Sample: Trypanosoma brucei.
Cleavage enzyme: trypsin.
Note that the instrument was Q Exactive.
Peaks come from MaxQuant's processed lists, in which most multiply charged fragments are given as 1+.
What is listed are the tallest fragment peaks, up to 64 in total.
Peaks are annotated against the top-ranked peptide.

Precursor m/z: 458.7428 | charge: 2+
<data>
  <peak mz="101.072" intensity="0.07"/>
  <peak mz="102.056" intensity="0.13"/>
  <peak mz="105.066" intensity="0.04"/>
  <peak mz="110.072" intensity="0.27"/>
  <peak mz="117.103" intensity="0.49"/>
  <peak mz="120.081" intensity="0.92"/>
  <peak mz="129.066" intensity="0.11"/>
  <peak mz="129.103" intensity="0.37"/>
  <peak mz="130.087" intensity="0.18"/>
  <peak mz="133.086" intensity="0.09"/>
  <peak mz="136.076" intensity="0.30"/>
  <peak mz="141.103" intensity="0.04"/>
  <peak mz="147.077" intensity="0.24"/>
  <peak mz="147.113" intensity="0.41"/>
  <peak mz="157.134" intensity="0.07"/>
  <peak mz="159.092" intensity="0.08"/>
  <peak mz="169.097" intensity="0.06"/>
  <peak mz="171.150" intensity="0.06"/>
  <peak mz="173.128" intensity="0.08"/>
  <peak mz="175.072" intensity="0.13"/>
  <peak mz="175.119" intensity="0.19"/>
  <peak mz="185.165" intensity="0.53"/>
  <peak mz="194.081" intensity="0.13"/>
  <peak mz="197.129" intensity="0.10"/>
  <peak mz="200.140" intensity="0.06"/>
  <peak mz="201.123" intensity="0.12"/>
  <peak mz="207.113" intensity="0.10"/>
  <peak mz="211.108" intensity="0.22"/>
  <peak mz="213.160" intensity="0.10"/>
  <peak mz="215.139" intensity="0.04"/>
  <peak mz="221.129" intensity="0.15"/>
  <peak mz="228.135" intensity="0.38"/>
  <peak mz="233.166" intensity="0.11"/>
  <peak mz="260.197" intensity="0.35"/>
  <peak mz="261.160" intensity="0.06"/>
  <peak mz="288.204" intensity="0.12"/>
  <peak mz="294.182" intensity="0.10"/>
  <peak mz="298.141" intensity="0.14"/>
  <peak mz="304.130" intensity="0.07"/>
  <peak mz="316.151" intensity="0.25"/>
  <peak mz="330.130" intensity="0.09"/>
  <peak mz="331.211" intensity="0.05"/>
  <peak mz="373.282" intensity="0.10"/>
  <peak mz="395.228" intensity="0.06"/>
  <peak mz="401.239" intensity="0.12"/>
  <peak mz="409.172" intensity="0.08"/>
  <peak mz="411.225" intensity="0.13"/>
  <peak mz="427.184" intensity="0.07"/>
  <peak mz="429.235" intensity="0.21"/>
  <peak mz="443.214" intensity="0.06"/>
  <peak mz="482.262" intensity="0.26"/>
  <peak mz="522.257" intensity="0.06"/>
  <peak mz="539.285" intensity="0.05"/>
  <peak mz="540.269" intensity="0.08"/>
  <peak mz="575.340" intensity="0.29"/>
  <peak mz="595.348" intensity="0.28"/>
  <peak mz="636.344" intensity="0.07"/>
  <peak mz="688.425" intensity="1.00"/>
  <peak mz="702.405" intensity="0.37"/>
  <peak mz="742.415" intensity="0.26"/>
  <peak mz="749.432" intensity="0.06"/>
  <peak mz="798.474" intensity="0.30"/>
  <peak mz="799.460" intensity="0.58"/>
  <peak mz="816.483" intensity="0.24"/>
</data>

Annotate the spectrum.
120.081 -> Imm-F; 129.103 -> y1-H2O; 130.087 -> y1-NH3; 147.077 -> a2; 147.113 -> y1; 175.072 -> b2; 294.182 -> y2; 304.130 -> b3-H2O; 395.228 -> y3; 482.262 -> y4; 522.257 -> b5; 595.348 -> y5; 742.415 -> y6

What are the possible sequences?
SSFLSTFK - high

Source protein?
Small GTP-binding protein RAB6, putative (25N14.200, Q586J5), residues 113 to 120.

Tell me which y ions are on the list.
y1, y2, y3, y4, y5 and y6.

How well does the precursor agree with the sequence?
Theory gives m/z 458.7424; the error is then +0.9 ppm.